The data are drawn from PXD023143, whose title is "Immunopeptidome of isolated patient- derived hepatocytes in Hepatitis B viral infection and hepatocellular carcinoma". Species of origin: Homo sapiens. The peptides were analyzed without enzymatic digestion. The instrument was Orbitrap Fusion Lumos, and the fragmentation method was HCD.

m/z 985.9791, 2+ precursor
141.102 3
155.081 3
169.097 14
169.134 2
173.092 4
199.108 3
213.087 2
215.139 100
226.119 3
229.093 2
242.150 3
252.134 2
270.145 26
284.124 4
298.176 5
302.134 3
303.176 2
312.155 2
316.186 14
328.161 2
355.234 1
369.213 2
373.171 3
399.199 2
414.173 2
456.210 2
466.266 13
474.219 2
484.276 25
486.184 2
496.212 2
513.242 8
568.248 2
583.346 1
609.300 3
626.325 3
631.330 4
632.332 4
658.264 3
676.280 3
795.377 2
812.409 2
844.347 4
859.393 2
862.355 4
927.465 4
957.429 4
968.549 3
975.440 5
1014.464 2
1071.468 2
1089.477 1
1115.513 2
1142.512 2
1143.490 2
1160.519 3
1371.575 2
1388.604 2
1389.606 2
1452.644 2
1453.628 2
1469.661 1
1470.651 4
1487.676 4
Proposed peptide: ATEATSDWLNANNVPATPV [confident]
PTMs: none
Explained intensity: 82%
From protein: Carbamoyl-phosphate synthase [ammonia], mitochondrial (CPS1, P31327)
Organism: Homo sapiens
Order not fixed by the main ion series: A1-T2, S6-D7, P15-A16, P18-V19
Marked peaks: y2 = 215.139 | int PAT = 270.145 | y5 = 484.276 | y3 = 316.186 | int PA = 169.097 | y5-H2O = 466.266 | y3-H2O = 298.176 | b9 = 975.440 | b3-H2O = 284.124 | b8-H2O = 844.347 | b9-H2O = 957.429 | b14 = 1487.676 | b14-NH3 = 1470.651 | b8 = 862.355 | b2 = 173.092 | b7 = 676.280 | b11 = 1160.519 | b4 = 373.171 | int TP = 199.108 | b3 = 302.134 | b7-H2O = 658.264 | int PA-CO = 141.102 | b2-H2O = 155.081 | b5-H2O = 456.210 | int PAT-H2O = 252.134 | int NANN = 414.173 | b13 isotope = 1389.606 | b5 = 474.219 | int NNV = 328.161 | b11-NH3 = 1143.490 | y4-H2O = 369.213 | b11-H2O = 1142.512 | b13-NH3 = 1371.575 | b13 = 1388.604 | b10-H2O = 1071.468 | int NN = 229.093 | int ANNV = 399.199 | y6 = 583.346 | b10 = 1089.477 | b14-H2O = 1469.661